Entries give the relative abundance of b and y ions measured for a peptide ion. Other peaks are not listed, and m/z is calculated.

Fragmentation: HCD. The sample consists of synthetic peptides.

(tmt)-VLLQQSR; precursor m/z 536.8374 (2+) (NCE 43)
175.119 559 y1+
262.151 120 y2+
329.239 689 b1+
390.210 70 y3+
442.323 999 b2+
518.268 100 y4+
555.407 639 b3+
631.352 160 y5+
683.465 300 b4+
744.436 320 y6+
811.524 50 b5+

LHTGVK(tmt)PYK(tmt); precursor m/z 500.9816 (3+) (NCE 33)
251.150 450 b2+
352.198 60 b3+
376.276 120 y1+
433.276 50 b6++
497.328 150 y4++
508.288 20 b5+
546.863 20 y5++
575.373 370 y6++
625.897 999 y7++
636.392 200 y3+
694.427 20 y8++

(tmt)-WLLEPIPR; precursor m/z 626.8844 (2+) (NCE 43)
175.119 317 y1+
272.172 599 y2+
385.256 24 y3+
416.250 588 b1+
482.309 999 y4+
529.334 599 b2+
611.351 47 y5+
642.418 388 b3+
724.435 106 y6+
771.460 623 b4+
837.519 153 y7+
868.513 82 b5+
981.597 35 b6+

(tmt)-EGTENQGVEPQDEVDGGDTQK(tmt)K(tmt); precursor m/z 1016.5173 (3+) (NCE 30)
359.213 150 b1+
367.270 30 y2++
376.276 150 y1+
416.234 40 b2+
431.300 40 y3++
481.824 609 y4++
517.282 90 b3+
539.337 50 y5++
567.848 50 y6++
596.359 999 y7++
646.325 170 b4+
653.872 100 y8++
703.406 100 y9++
733.534 80 y2+
760.367 150 b5+
767.927 270 y10++
825.441 70 y11++
861.592 30 y3+
888.426 200 b6+
937.997 539 y13++
945.448 260 b7+
962.640 120 y4+
1002.518 180 y14++
1044.516 340 b8+
1052.052 30 y15++
1080.563 70 y16++
1134.688 50 y6+
1144.592 10 y17++
1173.558 719 b9+
1191.710 220 y7+
1201.614 30 y18++
1266.135 10 y19++
1270.611 10 b10+
1306.737 180 y8+
1336.638 30 b21++
1345.169 30 y21++
1398.670 30 b11+
1405.805 50 y9+
1513.697 130 b12+
1534.848 40 y10+
1642.739 30 b13+
1649.875 30 y11+
1741.808 10 b14+
1856.835 110 b15+
1874.986 60 y13+

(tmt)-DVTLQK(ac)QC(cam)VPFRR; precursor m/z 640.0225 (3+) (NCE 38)
175.119 999 y1+
288.174 290 y4++
331.220 50 y2+
337.708 50 y5++
345.197 380 b1+
417.724 40 y6++
444.266 260 b2+
478.784 310 b6++
481.753 50 y7++
545.313 739 b3+
566.806 80 y8++
575.341 350 y4+
622.829 90 b8++
630.835 110 y9++
658.397 749 b4+
687.377 130 y10++
737.901 180 y11++
786.456 869 b5+
787.435 629 y12++
834.440 130 y6+
872.474 300 b12++
956.561 180 b6+
1084.620 90 b7+
1244.651 80 b8+

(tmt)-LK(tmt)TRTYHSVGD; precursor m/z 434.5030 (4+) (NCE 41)
134.045 819 y1+
191.066 390 y2+
290.135 20 y3+
319.892 100 b4+++
343.254 70 b1+
350.760 90 b2++
353.574 220 b5+++
401.284 70 b3++
407.929 400 b6+++
453.615 999 b7+++
479.334 60 b4++
482.626 220 b8+++
529.858 90 b5++
611.390 350 b6++
679.919 130 b7++
723.435 30 b8++

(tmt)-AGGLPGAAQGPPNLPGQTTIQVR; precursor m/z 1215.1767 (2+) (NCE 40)
175.119 180 y1+
274.187 40 y2+
301.207 200 b1+
358.229 180 b2+
402.246 70 y3+
415.250 999 b3+
515.330 60 y4+
528.334 729 b4+
616.378 70 y5+
625.387 40 b5+
682.409 190 b6+
710.899 30 y13++
717.425 70 y6+
753.446 290 b7+
824.483 220 b8+
845.484 30 y7+
902.505 60 y8+
951.513 30 y19++
952.541 190 b9+
999.558 589 y9+
1009.563 190 b10+
1112.642 130 y10+
1226.685 50 y11+
1317.711 60 b13+
1323.738 160 y12+
1420.791 270 y13+
1430.795 30 b14+
1477.812 290 y14+
1605.871 60 y15+
1676.908 80 y16+
1747.945 30 y17+
1804.966 30 y18+
1902.019 190 y19+

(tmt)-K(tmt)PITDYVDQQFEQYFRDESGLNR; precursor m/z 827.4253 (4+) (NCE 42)
175.119 230 y1+
289.162 30 y2+
294.218 160 b1++
342.744 40 b2++
399.286 80 b3++
449.810 50 b4++
459.267 50 y4+
473.739 20 y8++
507.323 999 b5++
546.299 130 y5+
587.428 220 b1+
588.855 260 b6++
628.805 20 y10++
638.389 130 b7++
675.342 200 y6+
692.834 70 y11++
695.903 290 b8++
757.355 30 y12++
759.932 70 b9++
790.369 100 y7+
797.565 20 b3+
823.961 50 b10++
830.889 50 y13++
894.919 30 y14++
958.948 140 y15++
1013.640 80 b5+
1016.461 60 y16++
1065.996 30 y17++
1147.527 70 y18++
1176.703 20 b6+
1255.565 30 y20++
1360.633 30 y22++

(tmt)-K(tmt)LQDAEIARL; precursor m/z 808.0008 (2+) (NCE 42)
288.203 90 y2+
359.240 260 y3+
507.821 230 b5++
572.342 999 b6++
587.428 340 b1+
601.367 30 y5+
628.884 200 b7++
664.403 110 b8++
672.404 869 y6+
700.512 70 b2+
742.453 40 b9++
828.571 60 b3+
915.489 110 y8+
943.598 350 b4+
1014.635 60 b5+
1028.573 70 y9+
1143.677 180 b6+
1256.761 40 b7+
1327.799 60 b8+

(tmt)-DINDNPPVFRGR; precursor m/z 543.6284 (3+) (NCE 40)
175.119 110 y1+
232.140 100 y2+
268.159 10 y4++
317.693 10 y5++
345.197 460 b1+
366.219 270 y6++
388.242 20 y3+
414.746 529 y7++
458.281 320 b2+
471.767 340 y8++
535.310 50 y4+
572.324 320 b3+
586.302 30 y10++
634.378 60 y5+
642.844 90 y11++
687.351 999 b4+
727.883 20 b11++
731.431 320 y6+
801.394 450 b5+
828.484 110 y7+
942.527 20 y8+

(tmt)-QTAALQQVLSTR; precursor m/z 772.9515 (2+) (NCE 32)
175.119 390 y1+
276.167 70 y2+
358.229 899 b1+
363.199 140 y3+
459.276 380 b2+
476.283 130 y4+
530.314 330 b3+
575.351 120 y5+
601.351 619 b4+
703.410 120 y6+
714.435 450 b5+
831.468 240 y7+
842.493 390 b6+
944.552 280 y8+
970.552 380 b7+
1015.589 360 y9+
1069.620 350 b8+
1086.627 430 y10+
1182.704 240 b9+
1187.674 999 y11+
1269.736 60 b10+

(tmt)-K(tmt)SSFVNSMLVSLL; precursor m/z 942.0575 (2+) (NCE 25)
245.186 20 y2+
332.218 20 y3+
431.286 20 y4+
561.340 20 b6++
604.856 50 b7++
670.376 220 b8++
726.918 619 b9++
762.443 20 y7+
776.452 999 b10++
819.968 629 b11++
876.510 200 b12++
1007.629 20 b5+
1121.672 20 b6+
1339.744 20 b8+
1452.828 30 b9+
1551.897 10 b10+